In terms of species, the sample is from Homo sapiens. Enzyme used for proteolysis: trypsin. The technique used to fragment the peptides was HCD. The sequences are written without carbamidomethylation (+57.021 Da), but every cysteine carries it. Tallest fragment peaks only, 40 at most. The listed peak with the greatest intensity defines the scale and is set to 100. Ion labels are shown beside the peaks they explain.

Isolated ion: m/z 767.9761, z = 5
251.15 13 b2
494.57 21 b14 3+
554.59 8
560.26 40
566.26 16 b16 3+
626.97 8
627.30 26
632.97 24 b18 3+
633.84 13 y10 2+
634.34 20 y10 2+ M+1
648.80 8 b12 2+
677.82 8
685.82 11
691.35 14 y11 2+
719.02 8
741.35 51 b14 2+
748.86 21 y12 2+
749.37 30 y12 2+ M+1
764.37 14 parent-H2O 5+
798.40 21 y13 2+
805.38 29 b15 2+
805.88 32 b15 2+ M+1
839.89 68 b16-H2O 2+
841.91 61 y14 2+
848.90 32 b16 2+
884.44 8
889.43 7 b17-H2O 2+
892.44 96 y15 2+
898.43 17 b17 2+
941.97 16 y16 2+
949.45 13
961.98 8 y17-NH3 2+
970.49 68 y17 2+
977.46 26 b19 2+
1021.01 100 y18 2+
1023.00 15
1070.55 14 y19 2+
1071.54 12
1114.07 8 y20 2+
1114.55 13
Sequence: LHSHDVRYGSGSGQQSVTGVTSVDDSNSYWRIRGK
Chance of being right: 90%
Modified residues: none; Formula: C162H251N53O56; Monoisotopic mass: 3834.8422 Da; Precursor neutral mass: 3834.844 Da; Residues whose order the peaks leave open: L1-H2, S3-S12, G13-Q14, S26-K35